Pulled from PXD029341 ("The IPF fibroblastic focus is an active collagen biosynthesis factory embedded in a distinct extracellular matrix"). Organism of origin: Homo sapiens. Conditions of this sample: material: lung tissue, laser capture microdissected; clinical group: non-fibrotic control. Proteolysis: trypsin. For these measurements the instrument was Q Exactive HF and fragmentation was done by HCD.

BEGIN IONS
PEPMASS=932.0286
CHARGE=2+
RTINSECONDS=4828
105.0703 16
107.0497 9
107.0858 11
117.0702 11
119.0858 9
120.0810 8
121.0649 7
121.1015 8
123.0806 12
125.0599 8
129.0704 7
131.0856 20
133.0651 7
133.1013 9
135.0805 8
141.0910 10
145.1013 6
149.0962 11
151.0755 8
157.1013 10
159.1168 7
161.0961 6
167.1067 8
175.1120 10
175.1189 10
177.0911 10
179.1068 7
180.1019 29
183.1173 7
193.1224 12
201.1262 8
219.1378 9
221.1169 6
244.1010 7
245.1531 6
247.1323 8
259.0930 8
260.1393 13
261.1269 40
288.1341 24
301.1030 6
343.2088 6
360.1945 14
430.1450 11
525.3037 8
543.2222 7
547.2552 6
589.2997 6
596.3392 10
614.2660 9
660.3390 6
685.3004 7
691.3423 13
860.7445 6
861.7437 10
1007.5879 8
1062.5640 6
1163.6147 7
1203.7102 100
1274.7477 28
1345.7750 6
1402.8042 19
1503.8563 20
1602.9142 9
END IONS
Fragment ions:
ion	m/z
y1 +R	175.1189
y9	1007.5879
y11 +PV	1203.7102
y12 +A	1274.7477
y13 +A	1345.7750
y14 +G	1402.8042
y15 +T	1503.8563
y16 +V	1602.9142
b2 +LM[Oxidation]	261.1269
b3 +V	360.1945
b6 +TGA	589.2997
b7 +A	660.3390
b6-CH4SO	525.3037
b7-CH4SO	596.3392
Imm-F	120.0810
Putative peptide: LM[Oxidation]VTGAAPVSATVLTFLR (fairly confident)
Modifications: oxidation on M2
Formula: C84H143N21O24S
Calculated monoisotopic mass: 1862.0336 Da
Intensity explained: 38%
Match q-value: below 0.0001
From protein: Long-chain-fatty-acid--CoA ligase 1 (ACSL1, P33121)
Measured neutral mass: 1862.043 Da
Order taken from the database: L1-M2, P8-V9, S10-L17